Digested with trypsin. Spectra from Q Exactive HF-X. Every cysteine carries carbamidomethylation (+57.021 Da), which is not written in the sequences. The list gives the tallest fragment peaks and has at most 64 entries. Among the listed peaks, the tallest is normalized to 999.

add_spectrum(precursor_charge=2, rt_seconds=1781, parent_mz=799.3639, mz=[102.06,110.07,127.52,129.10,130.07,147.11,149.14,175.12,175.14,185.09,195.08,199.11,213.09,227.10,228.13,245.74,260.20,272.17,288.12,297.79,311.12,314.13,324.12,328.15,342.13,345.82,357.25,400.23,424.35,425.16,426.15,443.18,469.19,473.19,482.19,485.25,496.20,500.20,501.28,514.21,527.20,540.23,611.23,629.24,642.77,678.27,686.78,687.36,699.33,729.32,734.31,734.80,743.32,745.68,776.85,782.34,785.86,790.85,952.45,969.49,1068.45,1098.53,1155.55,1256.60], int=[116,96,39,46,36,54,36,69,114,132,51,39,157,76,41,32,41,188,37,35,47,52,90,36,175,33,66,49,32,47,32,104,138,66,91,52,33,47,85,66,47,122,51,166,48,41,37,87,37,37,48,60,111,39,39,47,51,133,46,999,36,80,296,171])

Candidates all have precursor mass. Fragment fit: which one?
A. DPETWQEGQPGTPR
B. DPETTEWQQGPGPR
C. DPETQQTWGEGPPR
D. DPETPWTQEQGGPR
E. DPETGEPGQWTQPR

E fits best. b and y ions with a match: 9 for A, 7 for B, 7 for C, 8 for D and 15 for E.

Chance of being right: 0.99
Peak identities: 102.06: imm. E; 175.12: y1; 185.09: a2; 195.08: b2-H2O; 199.11: int(PE-CO); 213.09: b2; 227.10: int(PE); 272.17: y2; 288.12: int(ETG); 314.13: a3; 324.12: b3-H2O; 328.15: int(PET); 342.13: b3; 400.23: y3; 425.16: b4-H2O; 443.18: b4; 482.19: b5-H2O; 485.25: y8^2; 500.20: b5; 501.28: y4; 514.21: int(PETGE); 611.23: b6-H2O; 629.24: b6; 687.36: y5; 790.85: parent-NH3^2; 952.45: y8-NH3; 969.49: y8; 1098.53: y9; 1155.55: y10; 1256.60: y11